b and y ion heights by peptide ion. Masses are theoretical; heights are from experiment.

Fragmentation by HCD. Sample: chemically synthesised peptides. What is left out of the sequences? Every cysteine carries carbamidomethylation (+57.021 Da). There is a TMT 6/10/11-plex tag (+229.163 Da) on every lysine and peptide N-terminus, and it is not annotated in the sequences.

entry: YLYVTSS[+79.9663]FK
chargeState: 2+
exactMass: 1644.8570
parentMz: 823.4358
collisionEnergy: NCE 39
x: [376.28,393.23,506.32,523.34,669.38,768.45,869.50]
I: [39,100,73,22,63,28,18]
ann: ["y(1)","b(1)","b(2)","y(2)","b(3)","b(4)","b(5)"]

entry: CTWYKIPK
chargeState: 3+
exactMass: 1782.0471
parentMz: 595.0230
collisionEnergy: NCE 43
x: [376.28,390.20,472.34,473.33,491.25,553.87,586.41,599.33,646.91,655.87,677.33,697.43,840.39,943.67,1197.65]
I: [23,24,7,100,18,6,9,24,4,5,13,4,12,2,2]
ann: ["y(1)","b(1)","y(4)²⁺","y(2)","b(2)","y(5)²⁺","y(3)","b(5)²⁺","y(6)²⁺","b(6)²⁺","b(3)","y(7)²⁺","b(4)","y(4)","b(5)"]

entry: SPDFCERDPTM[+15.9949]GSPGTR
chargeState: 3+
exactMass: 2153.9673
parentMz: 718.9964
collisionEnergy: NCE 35
x: [175.12,259.14,276.17,317.20,333.19,430.24,460.22,517.27,529.28,561.27,574.29,595.78,618.78,676.35,717.83,721.33,740.32,791.35,813.85,819.86,822.38,836.38,863.37,919.43,919.89,940.41,965.42,990.94,1034.46]
I: [41,8,5,42,1,27,3,6,87,17,21,12,100,26,8,4,6,3,23,1,10,13,12,24,12,4,10,4,5]
ann: ["y(1)","y(5)²⁺","y(2)","b(1)","y(3)","y(4)","y(9)²⁺","y(5)","b(3)","b(7)²⁺","y(6)","y(11)²⁺","b(8)²⁺","b(4)","b(10)²⁺","y(7)","y(13)²⁺","b(11)²⁺","y(14)²⁺","b(12)²⁺","y(8)","b(5)","b(13)²⁺","y(9)","y(16)²⁺","b(15)²⁺","b(6)","b(16)²⁺","y(10)"]

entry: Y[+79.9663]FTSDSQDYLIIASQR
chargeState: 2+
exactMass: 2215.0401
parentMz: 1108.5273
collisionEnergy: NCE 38
x: [175.12,303.18,390.21,461.25,473.20,574.33,620.27,687.41,721.32,800.50,808.35,923.37,963.56,1010.41,1078.59,1138.47,1206.65,1253.49,1293.68,1408.71,1416.56,1495.74,1529.64,1596.79,1642.72]
I: [90,17,30,54,100,53,32,27,21,18,14,62,85,11,10,7,7,40,52,7,15,13,8,8,3]
ann: ["y(1)","y(2)","y(3)","y(4)","b(1)","y(5)","b(2)","y(6)","b(3)","y(7)","b(4)","b(5)","y(8)","b(6)","y(9)","b(7)","y(10)","b(8)","y(11)","y(12)","b(9)","y(13)","b(10)","y(14)","b(11)"]